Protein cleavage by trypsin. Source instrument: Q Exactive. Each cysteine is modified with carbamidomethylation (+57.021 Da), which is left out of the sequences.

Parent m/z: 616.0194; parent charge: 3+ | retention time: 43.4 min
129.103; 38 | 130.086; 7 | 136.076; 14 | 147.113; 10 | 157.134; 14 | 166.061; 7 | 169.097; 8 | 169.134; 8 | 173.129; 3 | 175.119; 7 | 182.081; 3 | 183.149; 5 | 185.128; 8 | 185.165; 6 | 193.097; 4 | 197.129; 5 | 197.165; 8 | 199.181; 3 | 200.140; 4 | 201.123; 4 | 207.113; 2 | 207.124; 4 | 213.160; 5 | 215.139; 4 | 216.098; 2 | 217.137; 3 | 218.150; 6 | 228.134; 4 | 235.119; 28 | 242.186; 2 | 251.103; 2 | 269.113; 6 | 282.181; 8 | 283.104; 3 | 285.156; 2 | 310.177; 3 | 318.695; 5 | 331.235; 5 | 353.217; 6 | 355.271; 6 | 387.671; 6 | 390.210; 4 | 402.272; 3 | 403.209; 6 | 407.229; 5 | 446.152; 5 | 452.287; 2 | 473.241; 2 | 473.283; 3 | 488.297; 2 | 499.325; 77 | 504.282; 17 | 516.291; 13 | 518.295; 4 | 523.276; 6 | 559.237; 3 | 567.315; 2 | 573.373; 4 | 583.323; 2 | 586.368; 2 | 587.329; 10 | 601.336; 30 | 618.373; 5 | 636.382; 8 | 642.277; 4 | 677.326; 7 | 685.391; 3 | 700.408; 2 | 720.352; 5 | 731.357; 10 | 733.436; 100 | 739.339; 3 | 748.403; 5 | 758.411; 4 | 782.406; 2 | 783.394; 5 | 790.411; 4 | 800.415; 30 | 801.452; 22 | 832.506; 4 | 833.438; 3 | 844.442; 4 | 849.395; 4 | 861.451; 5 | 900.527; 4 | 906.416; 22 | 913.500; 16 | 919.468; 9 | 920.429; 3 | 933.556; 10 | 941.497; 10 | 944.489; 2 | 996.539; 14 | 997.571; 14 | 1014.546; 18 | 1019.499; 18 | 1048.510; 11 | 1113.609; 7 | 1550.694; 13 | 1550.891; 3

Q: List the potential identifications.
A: KIINTDDLTVPHPAIAK 99%

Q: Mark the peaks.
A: {"129.103": "y1-H2O+", "130.086": "y1-NH3+", "147.113": "y1+", "169.097": "PA internal", "169.134": "b3-H2O++", "197.129": "VP internal", "200.140": "y2-H2O+", "201.123": "y2-NH3+", "207.124": "PH-CO internal", "215.139": "LT internal", "216.098": "NT internal", "218.150": "y2+", "228.134": "IN internal", "235.119": "PH internal", "242.186": "b2+", "282.181": "PAI internal", "318.695": "y6++", "331.235": "y3+", "353.217": "PAIA internal", "355.271": "b3+", "402.272": "y4+", "403.209": "PHPA internal", "446.152": "NTDD internal", "452.287": "b4-NH3+", "499.325": "y5+", "516.291": "PHPAI internal", "587.329": "PHPAIA internal", "636.382": "y6+", "685.391": "b6+", "733.436": "y7+", "758.411": "b14++", "782.406": "b7-H2O+", "783.394": "b7-NH3+", "800.415": "b7+", "832.506": "y8+", "913.500": "b8+", "933.556": "y9+", "996.539": "b9-H2O+", "1014.546": "b9+", "1113.609": "b10+"}
Apparently also in the isolation window: ALEGNFPPPYK (2+, m/z 616.82): b2+ 185.128, y2+ 310.177, y3+ 407.229, y4+ 504.282, y5+ 601.336, y6+ 748.403, y8+ 919.468, y9+ 1048.510